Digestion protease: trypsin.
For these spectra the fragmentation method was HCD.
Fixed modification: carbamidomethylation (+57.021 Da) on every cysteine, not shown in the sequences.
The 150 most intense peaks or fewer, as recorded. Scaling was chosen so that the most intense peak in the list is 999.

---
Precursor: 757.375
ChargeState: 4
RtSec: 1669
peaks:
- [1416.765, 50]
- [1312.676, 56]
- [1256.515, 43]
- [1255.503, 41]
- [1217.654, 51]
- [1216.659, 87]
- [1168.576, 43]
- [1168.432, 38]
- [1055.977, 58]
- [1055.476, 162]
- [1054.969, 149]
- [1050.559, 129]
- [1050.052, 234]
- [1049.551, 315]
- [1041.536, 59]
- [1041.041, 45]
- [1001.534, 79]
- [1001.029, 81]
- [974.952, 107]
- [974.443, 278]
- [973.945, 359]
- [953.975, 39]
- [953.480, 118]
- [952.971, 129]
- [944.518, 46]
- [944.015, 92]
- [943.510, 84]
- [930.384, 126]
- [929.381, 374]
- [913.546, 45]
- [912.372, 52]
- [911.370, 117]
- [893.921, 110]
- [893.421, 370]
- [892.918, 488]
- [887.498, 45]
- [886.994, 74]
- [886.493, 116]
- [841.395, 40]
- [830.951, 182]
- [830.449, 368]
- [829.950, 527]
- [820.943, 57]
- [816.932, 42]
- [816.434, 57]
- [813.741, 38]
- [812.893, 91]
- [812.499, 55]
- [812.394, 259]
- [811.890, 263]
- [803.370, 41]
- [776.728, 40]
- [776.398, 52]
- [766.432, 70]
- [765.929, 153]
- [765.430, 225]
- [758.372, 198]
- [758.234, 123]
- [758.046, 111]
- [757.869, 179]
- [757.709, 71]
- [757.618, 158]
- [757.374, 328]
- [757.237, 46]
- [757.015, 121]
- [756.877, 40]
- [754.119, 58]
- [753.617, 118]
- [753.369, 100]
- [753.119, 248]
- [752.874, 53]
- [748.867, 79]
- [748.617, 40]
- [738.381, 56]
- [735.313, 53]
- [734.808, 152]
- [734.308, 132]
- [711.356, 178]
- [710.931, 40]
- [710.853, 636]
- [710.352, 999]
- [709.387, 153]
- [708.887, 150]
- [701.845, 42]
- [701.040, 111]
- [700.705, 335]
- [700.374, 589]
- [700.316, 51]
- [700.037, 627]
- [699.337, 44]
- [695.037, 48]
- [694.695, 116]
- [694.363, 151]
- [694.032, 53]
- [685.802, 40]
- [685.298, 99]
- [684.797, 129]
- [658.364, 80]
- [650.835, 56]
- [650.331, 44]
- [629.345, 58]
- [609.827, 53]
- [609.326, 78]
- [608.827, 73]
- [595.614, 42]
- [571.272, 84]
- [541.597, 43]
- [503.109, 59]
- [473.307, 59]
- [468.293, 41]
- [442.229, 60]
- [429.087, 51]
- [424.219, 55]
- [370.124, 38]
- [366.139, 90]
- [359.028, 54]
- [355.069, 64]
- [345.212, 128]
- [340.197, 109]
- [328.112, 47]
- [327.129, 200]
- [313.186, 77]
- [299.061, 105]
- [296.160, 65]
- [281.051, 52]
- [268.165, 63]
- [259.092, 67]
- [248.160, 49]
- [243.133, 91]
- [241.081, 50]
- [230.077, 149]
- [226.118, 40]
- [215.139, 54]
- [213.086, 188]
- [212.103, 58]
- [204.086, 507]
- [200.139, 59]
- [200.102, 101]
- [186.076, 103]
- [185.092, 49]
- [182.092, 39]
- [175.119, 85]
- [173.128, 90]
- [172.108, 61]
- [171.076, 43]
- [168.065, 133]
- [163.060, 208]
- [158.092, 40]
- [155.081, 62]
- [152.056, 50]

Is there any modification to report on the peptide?
Nope.

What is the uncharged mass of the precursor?
Multiplying (m/z − 1.00728) by 4 gives a neutral mass of 3025.471 Da.

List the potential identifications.
QAIEEEGGDPDNIELTVSTDTPNKKPTK (99%)

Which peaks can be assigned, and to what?
248.160 y2, 345.212 y3, 473.307 y4, 812.499 y7, 913.546 y8, 1216.659 y11, 608.827 y11++, 658.364 y12++, 1416.765 y13, 708.887 y13++, 765.430 y14++, 829.950 y15++, 886.493 y16++, 943.510 y17++, 629.345 y17+++, 1001.029 y18++, 1049.551 y19++, 700.037 y19+++, 738.381 y20+++, 776.398 y22+++, 200.102 b2, 313.186 b3, 442.229 b4, 571.272 b5, 700.316 b6, 929.381 b9, 1255.503 b12, 820.943 y15-H2O++, 1041.041 y19-NH3++, 182.092 b2-H2O, 296.160 b3-NH3, 424.219 b4-H2O, 911.370 b9-H2O, 172.108 a2, 752.874 p-H2O++++, 753.119 p-NH3++++, 757.374 p++++, 230.077 internal GGD, 327.129 internal PDN, 328.112 internal DPD, 340.197 internal PNK, 468.293 internal PNKK, 609.326 y11++ 13C, 609.827 y11++ 13C2, 700.374 y19+++ 13C, 700.705 y19+++ 13C2, 701.040 y19+++ 13C3, 709.387 y13++ 13C, 753.369 p-NH3++++ 13C, 753.617 p-NH3++++ 13C2, 757.618 p++++ 13C, 757.869 p++++ 13C2, 765.929 y14++ 13C, 766.432 y14++ 13C2, 776.728 y22+++ 13C, 830.449 y15++ 13C, 830.951 y15++ 13C2, 886.994 y16++ 13C, 887.498 y16++ 13C2, 912.372 b9-H2O 13C, 930.384 b9 13C, 944.015 y17++ 13C, 944.518 y17++ 13C2, 1001.534 y18++ 13C, 1041.536 y19-NH3++ 13C, 1050.052 y19++ 13C, 1050.559 y19++ 13C2, 1217.654 y11 13C, 1256.515 b12 13C

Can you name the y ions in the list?
y2, y3, y4, y7, y8, y11, y12, y13, y14, y15, y16, y17, y18, y19, y20 and y22.

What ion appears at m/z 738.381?
Ion: y20+++. m/z: 738.381. Corresponds to the last 20 residues (DPDNIELTVSTDTPNKKPTK), charge 3+.